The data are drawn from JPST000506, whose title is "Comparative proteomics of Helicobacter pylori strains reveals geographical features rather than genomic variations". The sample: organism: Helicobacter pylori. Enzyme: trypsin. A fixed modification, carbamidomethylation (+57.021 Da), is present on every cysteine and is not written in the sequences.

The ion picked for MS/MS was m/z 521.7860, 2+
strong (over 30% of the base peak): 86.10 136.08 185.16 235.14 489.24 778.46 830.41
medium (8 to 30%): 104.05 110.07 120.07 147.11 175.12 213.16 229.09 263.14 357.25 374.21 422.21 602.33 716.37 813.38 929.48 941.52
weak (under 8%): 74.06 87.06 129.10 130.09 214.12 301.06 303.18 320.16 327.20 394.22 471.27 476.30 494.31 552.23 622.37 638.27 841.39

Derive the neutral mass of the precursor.
A neutral mass of 1041.557 Da follows from (m/z − 1.00728) × 2.

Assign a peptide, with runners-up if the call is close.
IVNNIDAQR [very strong]

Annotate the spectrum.
175.12 y1
303.18 y2
374.21 y3
489.24 y4
602.33 y5
716.37 y6
830.41 y7
929.48 y8
213.16 b2
327.20 b3
813.38 y7-NH3
185.16 a2
214.12 internal-VN
229.09 internal-NN
86.10 immonium L/I
87.06 immonium N